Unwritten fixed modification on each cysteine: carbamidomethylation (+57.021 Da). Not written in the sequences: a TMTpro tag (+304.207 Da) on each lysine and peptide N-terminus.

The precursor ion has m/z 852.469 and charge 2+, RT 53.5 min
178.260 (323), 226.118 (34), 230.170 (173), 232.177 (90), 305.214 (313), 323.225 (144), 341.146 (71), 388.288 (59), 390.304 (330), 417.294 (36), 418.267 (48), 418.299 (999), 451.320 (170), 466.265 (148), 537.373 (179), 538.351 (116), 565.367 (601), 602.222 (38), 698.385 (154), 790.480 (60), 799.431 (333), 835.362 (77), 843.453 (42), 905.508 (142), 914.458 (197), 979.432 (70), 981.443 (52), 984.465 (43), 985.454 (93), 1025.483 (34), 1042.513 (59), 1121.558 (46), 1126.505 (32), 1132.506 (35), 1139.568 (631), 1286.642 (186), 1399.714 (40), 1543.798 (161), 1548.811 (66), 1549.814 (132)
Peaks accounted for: 226.12 (internal-PQ), 305.21 (whole tag), 341.15 (internal-PQD), 390.30 (a1), 418.30 (b1), 451.32 (y1), 537.37 (a2), 538.35 (y2), 565.37 (b2), 602.22 (internal-PQDTC), 698.39 (y3), 790.48 (b4), 799.43 (y4), 905.51 (b5), 914.46 (y5), 1025.48 (y6-NH3), 1042.51 (y6), 1121.56 (y7-H2O), 1139.57 (y7), 1286.64 (y8)
Plausible peptides:
1) LFPQDTCSK: high, 99%
Elemental formula: C63[13C]14H124N14[15N]4O22S
Share of listed intensity explained: 72%
Backbone bonds with an ion: 8 of 8
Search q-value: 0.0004
Species: Mus musculus

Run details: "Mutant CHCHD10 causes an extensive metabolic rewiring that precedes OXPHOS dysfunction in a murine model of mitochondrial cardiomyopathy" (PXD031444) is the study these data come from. Organism: Mus musculus. For digestion, trypsin was used. Note that the data were acquired on Orbitrap Fusion Lumos with HCD fragmentation.